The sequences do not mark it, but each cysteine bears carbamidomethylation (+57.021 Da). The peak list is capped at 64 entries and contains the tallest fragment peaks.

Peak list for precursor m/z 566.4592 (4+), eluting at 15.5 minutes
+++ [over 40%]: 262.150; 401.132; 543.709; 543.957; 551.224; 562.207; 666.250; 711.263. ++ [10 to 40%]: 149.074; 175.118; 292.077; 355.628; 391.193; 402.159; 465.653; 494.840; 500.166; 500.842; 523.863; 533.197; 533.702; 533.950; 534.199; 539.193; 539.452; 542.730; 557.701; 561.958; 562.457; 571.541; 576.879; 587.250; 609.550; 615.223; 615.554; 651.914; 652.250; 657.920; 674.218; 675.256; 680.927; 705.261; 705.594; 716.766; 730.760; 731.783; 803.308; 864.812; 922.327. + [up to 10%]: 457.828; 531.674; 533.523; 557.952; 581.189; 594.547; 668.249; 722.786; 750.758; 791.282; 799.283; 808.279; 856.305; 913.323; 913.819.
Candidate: not identified
Neutral mass: 2261.808 Da

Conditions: Organism: Homo sapiens. Conditions of this sample: strain: HEK293T; material: recombinant protein purified from conditioned medium; genotype: wild type; protein: FBN2 C-terminal fragment. Peptides were generated by digestion with trypsin. The measurements used Q Exactive as the mass spectrometer and HCD for fragmentation.